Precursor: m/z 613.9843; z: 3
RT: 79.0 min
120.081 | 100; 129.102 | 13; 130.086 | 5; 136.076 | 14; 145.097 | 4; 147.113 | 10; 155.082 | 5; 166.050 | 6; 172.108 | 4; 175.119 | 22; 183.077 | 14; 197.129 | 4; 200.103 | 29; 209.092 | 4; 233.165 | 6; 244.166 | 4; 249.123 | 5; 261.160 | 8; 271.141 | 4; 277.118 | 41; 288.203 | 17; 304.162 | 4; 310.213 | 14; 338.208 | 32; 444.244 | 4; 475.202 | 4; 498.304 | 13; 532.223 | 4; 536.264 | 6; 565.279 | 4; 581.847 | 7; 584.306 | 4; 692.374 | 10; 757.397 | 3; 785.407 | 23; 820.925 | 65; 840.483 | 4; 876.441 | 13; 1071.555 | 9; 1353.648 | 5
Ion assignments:
a2 172.108
y1 175.119
b2-NH3 183.077
b2 200.103
b3 271.141
y2 288.203
y12²⁺ 692.374
y14²⁺ 785.407
y15²⁺ 820.925
y16-NH3²⁺ 876.441
y9 1071.555
Call: AQAGEGVRPSPMQ[+0.9840]LELR
Estimated probability: 0.75
Also possible: none

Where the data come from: The sample analysed here came from Homo sapiens. The digesting enzyme was trypsin. Instrument and fragmentation method: Q Exactive HF, HCD.